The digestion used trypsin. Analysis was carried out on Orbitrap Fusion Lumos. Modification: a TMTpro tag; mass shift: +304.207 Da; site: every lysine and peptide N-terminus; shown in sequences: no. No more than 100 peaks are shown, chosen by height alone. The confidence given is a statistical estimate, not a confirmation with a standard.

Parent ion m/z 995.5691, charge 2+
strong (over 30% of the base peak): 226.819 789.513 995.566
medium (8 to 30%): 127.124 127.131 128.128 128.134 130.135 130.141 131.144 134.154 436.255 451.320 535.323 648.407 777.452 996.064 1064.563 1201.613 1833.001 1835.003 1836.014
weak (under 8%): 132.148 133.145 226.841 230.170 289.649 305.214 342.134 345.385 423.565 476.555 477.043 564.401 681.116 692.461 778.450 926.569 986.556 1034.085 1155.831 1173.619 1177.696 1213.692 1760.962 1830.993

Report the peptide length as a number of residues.
A total of 13 residues.

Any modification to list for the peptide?
No, none.

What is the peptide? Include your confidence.
#1 MVLETGEHPGALK (prob. 0.99)

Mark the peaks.
451.32  y1
564.40  y2
692.46  y4
789.51  y5
926.57  y6
1213.69  y9
436.26  b1
535.32  b2
648.41  b3
777.45  b4
1064.56  b7
1201.61  b8
1173.62  a8
986.56  prec-H2O++
995.57  prec++
305.21  tag ion
127.12  reporter ion
127.13  reporter ion
128.13  reporter ion
128.13  reporter ion
130.14  reporter ion
130.14  reporter ion
131.14  reporter ion
132.15  reporter ion
133.15  reporter ion
134.15  reporter ion
778.45  b4 iso1
996.06  prec++ iso1

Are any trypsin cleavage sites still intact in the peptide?
Count: 0.